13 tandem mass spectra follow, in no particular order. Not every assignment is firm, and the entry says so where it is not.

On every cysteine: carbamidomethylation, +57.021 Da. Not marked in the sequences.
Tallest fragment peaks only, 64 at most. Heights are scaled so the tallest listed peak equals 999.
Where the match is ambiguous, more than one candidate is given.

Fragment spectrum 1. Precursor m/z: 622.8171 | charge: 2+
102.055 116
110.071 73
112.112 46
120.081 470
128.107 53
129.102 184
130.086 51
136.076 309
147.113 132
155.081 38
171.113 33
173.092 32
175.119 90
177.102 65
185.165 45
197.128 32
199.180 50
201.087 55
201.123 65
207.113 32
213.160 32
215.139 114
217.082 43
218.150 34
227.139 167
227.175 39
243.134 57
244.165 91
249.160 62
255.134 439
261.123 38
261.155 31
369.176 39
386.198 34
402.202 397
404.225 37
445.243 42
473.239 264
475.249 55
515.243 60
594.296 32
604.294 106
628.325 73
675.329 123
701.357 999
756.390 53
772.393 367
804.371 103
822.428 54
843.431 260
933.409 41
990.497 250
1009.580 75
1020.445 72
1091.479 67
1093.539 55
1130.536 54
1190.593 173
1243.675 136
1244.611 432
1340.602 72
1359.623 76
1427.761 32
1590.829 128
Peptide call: (+26)-LDFAAPAEAGTR
Confidence in the match: good, 85%
Theoretical neutral mass: 1243.6197 Da | Precursor mass error: -0.0 ppm | Order taken from the database: L1-D2, P6-E8, A9-T11
Fragment assignments: y1 175.119; y4 404.225; y7 701.357; y8 772.393; y9 843.431; y10 990.497; b2 255.134; b3 402.202; b4 473.239; a1 112.112; a2 227.139; a4 445.243; int(AE-CO) 173.092; int(AE) 201.087; int(APAE) 369.176; imm E 102.055; imm F 120.081

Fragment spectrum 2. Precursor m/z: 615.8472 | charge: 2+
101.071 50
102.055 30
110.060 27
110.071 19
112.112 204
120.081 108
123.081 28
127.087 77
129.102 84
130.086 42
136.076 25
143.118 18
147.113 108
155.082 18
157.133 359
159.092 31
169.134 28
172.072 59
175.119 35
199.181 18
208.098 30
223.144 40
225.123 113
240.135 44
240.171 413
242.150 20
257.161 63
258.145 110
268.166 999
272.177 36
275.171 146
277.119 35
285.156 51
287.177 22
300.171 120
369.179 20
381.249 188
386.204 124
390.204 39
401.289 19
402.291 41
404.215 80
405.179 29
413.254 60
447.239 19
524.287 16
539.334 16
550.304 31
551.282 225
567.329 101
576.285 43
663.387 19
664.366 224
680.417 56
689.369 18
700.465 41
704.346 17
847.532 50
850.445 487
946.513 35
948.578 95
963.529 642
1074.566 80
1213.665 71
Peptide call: (+26)-IQIWLFEQK
Confidence in the match: good, 85%
Theoretical neutral mass: 1229.6808 Da | Precursor mass error: -0.8 ppm | Order taken from the database: I1-Q2
Fragment assignments: y1 147.113; y2 275.171; y3 404.215; y4 551.282; y5 664.366; y6 850.445; y7 963.529; b2 268.166; b3 381.249; b4 567.329; b5 680.417; y1-H2O 129.102; y1-NH3 130.086; y2-H2O 257.161; y2-NH3 258.145; y3-H2O 386.204; y8-NH3 1074.566; b4-NH3 550.304; b5-NH3 663.387; a1 112.112; a2 240.171; a4 539.334; int(QI) 242.150; int(IW-CO) 272.177; int(FE) 277.119; int(IW) 300.171; int(LFE) 390.204; int(FEQ) 405.179; int(IWL) 413.254; int(WLF) 447.239; int(WLFE) 576.285; imm Q 101.071; imm E 102.055; imm F 120.081; imm W 159.092

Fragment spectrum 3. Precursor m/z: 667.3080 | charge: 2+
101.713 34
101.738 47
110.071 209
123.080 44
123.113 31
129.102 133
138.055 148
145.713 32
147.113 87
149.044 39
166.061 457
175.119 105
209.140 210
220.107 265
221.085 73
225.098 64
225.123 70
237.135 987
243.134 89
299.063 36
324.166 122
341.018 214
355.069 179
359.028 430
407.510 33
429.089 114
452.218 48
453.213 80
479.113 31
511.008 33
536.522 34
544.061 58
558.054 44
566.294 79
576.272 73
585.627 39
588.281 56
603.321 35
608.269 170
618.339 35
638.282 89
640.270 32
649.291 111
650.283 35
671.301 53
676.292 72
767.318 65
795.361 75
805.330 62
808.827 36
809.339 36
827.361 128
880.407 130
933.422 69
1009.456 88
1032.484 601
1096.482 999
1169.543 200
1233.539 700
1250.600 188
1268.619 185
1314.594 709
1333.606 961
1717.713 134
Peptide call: VHSELEADM(ox)SAK selected as M+1
Confidence in the match: firm, 99%
Theoretical neutral mass: 1331.6027 Da | Order taken from the database: A7-D8, M9-A11
Fragment assignments: y1 147.113; y4 452.218; y6 638.282; y7 767.318; y8 880.407; y9 1009.456; y10 1096.482; y11 1233.539; b2 237.135; b3 324.166; b4 453.213; b5 566.294; y1-H2O 129.102; y10-CH4SO 1032.484; y11-CH4SO 1169.543; y11-H2O 2+ 608.269; a2 209.140; imm H 110.071

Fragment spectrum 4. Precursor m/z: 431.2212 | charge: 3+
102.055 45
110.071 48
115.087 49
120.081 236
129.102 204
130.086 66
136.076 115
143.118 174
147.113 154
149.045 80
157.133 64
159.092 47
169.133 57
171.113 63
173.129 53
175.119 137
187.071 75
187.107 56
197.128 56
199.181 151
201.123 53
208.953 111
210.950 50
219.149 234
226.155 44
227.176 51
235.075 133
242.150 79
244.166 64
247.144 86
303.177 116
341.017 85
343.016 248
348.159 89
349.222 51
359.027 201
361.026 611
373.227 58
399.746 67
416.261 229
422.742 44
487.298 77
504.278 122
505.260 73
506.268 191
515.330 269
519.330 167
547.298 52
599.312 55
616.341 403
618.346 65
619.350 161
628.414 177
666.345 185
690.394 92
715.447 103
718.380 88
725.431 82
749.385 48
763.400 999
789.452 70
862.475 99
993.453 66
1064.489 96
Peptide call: ILADEDDPKFK selected as M+1
Confidence in the match: good, 90%
Theoretical neutral mass: 1289.6503 Da | Order taken from the database: D4-E5, P8-F10
Fragment assignments: y1 147.113; y4 519.330; y6 749.385; y8 993.453; y9 1064.489; b2 227.176; y1-H2O 129.102; y1-NH3 130.086; y5-H2O 616.341; a2 199.181; imm E 102.055; imm F 120.081

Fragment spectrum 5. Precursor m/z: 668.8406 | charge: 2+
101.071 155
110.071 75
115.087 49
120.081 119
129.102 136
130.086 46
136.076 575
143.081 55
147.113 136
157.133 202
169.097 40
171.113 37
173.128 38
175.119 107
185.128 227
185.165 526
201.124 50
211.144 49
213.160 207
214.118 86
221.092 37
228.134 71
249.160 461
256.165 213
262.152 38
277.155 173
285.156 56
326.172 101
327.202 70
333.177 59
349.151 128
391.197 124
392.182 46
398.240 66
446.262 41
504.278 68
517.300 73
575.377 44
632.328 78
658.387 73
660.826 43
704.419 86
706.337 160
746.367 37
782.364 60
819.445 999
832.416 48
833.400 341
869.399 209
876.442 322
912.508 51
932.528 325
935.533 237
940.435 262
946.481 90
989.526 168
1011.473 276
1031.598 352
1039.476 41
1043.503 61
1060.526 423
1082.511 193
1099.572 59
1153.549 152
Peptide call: YLNLSNN(deam)ALGEK
Confidence in the match: good, 95%
Other possibilities: YLNLSN(deam)NALGEK [speculative, 5%]
Theoretical neutral mass: 1335.6670 Da | Precursor mass error: -0.3 ppm | Order taken from the database: Y1-L2, G10-E11
Fragment assignments (best match): y1 147.113; y3 333.177; y4 446.262; y5 517.300; y6 632.328; y7 746.367; y8 833.400; y9 946.481; y10 1060.526; b2 277.155; b3 391.197; b4 504.278; y1-H2O 129.102; y1-NH3 130.086; a2 249.160; imm Y 136.076

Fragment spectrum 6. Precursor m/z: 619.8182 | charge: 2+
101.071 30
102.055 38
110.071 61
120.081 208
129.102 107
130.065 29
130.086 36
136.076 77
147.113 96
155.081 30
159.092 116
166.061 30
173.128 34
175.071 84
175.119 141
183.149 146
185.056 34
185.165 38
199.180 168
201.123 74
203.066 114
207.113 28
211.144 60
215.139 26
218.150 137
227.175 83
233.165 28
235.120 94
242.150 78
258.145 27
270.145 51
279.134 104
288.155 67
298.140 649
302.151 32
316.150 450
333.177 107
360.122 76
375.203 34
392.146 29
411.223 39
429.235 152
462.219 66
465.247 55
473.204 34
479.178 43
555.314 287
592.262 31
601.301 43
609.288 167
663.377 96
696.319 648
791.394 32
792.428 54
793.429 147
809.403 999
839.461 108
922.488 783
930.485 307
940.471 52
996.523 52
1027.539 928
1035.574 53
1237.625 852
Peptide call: DSIILSFEDAK selected as M+1
Confidence in the match: firm, 99%
Theoretical neutral mass: 1236.6238 Da | Order taken from the database: D1-S2
Fragment assignments: y1 147.113; y2 218.150; y3 333.177; y4 462.219; y5 609.288; y6 696.319; y7 809.403; y8 922.488; y9 1035.574; b2 203.066; b3 316.150; b4 429.235; y1-H2O 129.102; y1-NH3 130.086; y2-NH3 201.123; y5-NH3 592.262; y7-H2O 791.394; b2-H2O 185.056; b3-H2O 298.140; b4-H2O 411.223; a2 175.071; a3 288.155; precursor 1237.625; int(II-CO) 199.180; int(II) 227.175; int(FED) 392.146; int(SFED) 479.178; imm E 102.055; imm F 120.081

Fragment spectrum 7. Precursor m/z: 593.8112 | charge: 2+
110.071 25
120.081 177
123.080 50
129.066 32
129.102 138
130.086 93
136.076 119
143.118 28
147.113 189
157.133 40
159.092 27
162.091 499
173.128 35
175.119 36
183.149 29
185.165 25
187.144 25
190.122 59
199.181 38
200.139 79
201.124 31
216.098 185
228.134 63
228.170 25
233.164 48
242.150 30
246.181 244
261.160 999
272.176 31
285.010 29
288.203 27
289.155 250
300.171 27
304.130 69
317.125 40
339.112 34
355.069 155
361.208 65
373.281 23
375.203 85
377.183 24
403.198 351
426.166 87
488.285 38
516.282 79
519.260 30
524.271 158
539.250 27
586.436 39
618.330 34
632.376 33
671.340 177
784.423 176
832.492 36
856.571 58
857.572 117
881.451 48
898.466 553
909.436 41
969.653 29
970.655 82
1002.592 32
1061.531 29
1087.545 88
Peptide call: (+26)-VYNLFYDVK
Confidence in the match: good, 85%
Theoretical neutral mass: 1185.6070 Da | Precursor mass error: +0.7 ppm | Order taken from the database: none
Fragment assignments: y1 147.113; y2 246.181; y3 361.208; y4 524.271; y5 671.340; y6 784.423; y7 898.466; y8 1061.531; b2 289.155; b3 403.198; b4 516.282; y1-H2O 129.102; y1-NH3 130.086; y2-H2O 228.170; a2 261.160; a3 375.203; a4 488.285; int(NL-CO) 200.139; int(NL) 228.134; int(FYD) 426.166; int(LFYD) 539.250; imm F 120.081; imm Y 136.076

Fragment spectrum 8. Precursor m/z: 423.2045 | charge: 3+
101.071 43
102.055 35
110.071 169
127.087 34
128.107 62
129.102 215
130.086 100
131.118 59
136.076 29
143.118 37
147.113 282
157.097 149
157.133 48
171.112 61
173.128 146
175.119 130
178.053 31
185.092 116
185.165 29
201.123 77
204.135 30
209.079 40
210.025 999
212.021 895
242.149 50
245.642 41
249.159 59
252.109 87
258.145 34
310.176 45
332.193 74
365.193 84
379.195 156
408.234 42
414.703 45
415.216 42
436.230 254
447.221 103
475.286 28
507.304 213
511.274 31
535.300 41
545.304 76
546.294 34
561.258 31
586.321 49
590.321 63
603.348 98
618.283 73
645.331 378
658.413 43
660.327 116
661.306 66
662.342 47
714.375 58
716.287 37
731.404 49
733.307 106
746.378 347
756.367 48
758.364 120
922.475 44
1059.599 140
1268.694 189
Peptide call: GGHLAVDGNN(deam)GQK
Confidence in the match: firm, 98%
Theoretical neutral mass: 1266.5953 Da | Precursor mass error: -2.8 ppm | Order taken from the database: G1-H3, G11-Q12
Fragment assignments: y1 147.113; y3 332.193; y4 447.221; y5 561.258; y6 618.283; y7 733.307; b3 252.109; b4 365.193; b5 436.230; b6 535.300; y1-H2O 129.102; y1-NH3 130.086; y2-NH3 258.145; y7-NH3 716.287; a5 408.234; a6 507.304; imm Q 101.071; imm H 110.071

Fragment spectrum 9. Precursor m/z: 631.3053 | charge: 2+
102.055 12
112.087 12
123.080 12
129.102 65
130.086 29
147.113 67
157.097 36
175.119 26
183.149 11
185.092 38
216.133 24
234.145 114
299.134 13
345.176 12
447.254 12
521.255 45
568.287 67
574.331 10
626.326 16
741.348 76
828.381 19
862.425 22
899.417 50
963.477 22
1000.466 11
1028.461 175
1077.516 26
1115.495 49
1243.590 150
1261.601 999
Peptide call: (ac)-ARDQLDSAESK
Confidence in the match: fair, 75%
Fragment assignments: y1 147.113; y2 234.145; y5 521.255; b5 626.326; b6 741.348; b7 828.381; b8 899.417; b9 1028.461; b10 1115.495; y1-H2O 129.102; y1-NH3 130.086; y2-H2O 216.133; y3-H2O 345.176; a9 1000.466; precursor 1261.601; imm E 102.055; imm R-NH3 112.087

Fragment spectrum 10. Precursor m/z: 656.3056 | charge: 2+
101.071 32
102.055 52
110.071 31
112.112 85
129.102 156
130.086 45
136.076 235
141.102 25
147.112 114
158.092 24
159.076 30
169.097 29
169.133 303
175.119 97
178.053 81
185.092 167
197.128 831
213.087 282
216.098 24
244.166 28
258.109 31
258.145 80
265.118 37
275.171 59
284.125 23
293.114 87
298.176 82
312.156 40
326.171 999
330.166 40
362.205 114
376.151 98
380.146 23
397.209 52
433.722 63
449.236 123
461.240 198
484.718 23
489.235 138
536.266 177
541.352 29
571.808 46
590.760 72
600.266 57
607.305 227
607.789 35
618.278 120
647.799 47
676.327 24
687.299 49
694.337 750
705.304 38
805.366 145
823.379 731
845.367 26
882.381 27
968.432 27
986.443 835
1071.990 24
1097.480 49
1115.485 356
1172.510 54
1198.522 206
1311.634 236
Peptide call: (+26)-LGEYESASSSQK
Confidence in the match: fair, 80%
Fragment assignments: y1 147.112; y2 275.171; y3 362.205; y4 449.236; y5 536.266; y6 607.305; y7 694.337; y8 823.379; y9 986.443; y10 1115.485; y11 1172.510; b2 197.128; b3 326.171; b4 489.235; b5 618.278; b6 705.304; y1-H2O 129.102; y1-NH3 130.086; y2-NH3 258.145; y7-H2O 676.327; y8-H2O 805.366; y9-H2O 968.432; y9-H2O 2+ 484.718; y10-H2O 1097.480; b5-H2O 600.266; b6-H2O 687.299; b8-H2O 845.367; a1 112.112; a2 169.133; a3 298.176; a4 461.240; precursor-NH3 2+ 647.799; int(SA) 159.076; int(SQ) 216.098; int(EY-CO) 265.118; int(EY) 293.114; int(YES) 380.146; imm Q 101.071; imm E 102.055; imm Y 136.076

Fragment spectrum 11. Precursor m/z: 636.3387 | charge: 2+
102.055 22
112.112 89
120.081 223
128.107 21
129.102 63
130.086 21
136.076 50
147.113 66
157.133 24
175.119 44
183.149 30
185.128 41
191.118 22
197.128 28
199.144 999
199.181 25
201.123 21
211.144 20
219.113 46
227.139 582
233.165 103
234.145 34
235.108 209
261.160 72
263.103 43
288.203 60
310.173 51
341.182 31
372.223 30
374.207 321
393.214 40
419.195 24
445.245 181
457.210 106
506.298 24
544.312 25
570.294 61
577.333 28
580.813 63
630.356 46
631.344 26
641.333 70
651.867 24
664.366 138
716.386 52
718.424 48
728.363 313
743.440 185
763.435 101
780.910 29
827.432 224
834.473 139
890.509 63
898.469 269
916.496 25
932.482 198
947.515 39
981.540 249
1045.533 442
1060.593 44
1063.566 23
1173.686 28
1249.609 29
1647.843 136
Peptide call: (+26)-SLFAVSAIM(ox)YK
Confidence in the match: good, 85%
Theoretical neutral mass: 1270.6631 Da | Precursor mass error: -0.2 ppm | Order taken from the database: S1-L2
Fragment assignments: y1 147.113; y2 310.173; y3 457.210; y4 570.294; y5 641.333; y6 728.363; y7 827.432; y8 898.469; y9 1045.533; b2 227.139; b3 374.207; b4 445.245; b5 544.312; b6 631.344; y1-H2O 129.102; y1-NH3 130.086; y3-CH4SO 393.214; y4-CH4SO 506.298; y5-CH4SO 577.333; y6-CH4SO 664.366; y7-CH4SO 763.435; y8-CH4SO 834.473; y9-CH4SO 981.540; a2 199.144; int(AI-CO) 157.133; int(AI) 185.128; int(FA-CO) 191.118; int(FA) 219.113; int(LF-CO) 233.165; int(LF) 261.160; int(SAIM(ox)) 419.195; imm F 120.081; imm Y 136.076

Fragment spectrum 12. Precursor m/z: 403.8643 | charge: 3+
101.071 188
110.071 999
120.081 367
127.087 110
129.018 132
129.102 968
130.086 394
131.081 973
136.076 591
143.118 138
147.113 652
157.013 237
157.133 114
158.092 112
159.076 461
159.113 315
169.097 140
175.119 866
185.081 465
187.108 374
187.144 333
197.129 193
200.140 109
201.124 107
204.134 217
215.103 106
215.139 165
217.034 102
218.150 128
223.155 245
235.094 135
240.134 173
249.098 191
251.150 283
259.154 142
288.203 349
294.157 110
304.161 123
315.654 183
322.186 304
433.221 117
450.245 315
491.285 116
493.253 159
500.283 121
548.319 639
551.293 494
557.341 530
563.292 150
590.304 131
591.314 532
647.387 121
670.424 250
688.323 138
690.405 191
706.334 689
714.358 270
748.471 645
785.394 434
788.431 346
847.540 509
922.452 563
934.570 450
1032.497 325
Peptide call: SAQHAYTQFR selected as M+1
Confidence in the match: firm, 99%
Theoretical neutral mass: 1207.5734 Da | Order taken from the database: S1-A2
Fragment assignments: y1 175.119; y2 322.186; y3 450.245; y4 551.293; y5 714.358; y6 785.394; y7 922.452; b2 159.076; y1-NH3 158.092; y3-NH3 433.221; y8-H2O 1032.497; a2 131.081; imm Q 101.071; imm H 110.071; imm F 120.081; imm Y 136.076

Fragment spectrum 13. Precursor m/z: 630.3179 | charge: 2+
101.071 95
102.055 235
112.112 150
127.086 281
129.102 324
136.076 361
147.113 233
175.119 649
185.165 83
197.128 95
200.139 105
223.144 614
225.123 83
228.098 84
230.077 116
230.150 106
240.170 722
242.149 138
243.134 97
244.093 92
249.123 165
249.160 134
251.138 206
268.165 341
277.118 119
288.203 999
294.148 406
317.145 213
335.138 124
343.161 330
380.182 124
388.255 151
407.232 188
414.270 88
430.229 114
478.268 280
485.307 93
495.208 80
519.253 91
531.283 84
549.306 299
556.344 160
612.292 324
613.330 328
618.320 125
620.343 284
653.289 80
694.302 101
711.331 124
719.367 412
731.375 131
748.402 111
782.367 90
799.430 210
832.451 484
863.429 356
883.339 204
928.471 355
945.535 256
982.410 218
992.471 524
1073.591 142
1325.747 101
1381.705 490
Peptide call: (+26)-QLEDQAAAIM(ox)K
Confidence in the match: tentative, 50%
Fragment assignments: y1 147.113; y2 294.148; y3 407.232; y4 478.268; y5 549.306; y6 620.343; y7 748.402; y8 863.429; y9 992.471; b2 268.165; b6 711.331; b7 782.367; y1-H2O 129.102; y2-CH4SO 230.150; y2-NH3 277.118; y4-CH4SO 414.270; y5-CH4SO 485.307; y6-CH4SO 556.344; y7-NH3 731.375; y8-CH4SO 799.430; y9-CH4SO 928.471; b2-NH3 251.138; b3-NH3 380.182; b4-NH3 495.208; b6-NH3 694.302; a1 127.086; a2 240.170; imm Q 101.071; imm E 102.055

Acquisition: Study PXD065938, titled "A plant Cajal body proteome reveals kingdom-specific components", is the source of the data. Sampled organism(s): Nicotiana benthamiana. The protein sample was treated with trypsin for digestion. Peaks come from MaxQuant's processed lists, in which most multiply charged fragments are given as 1+.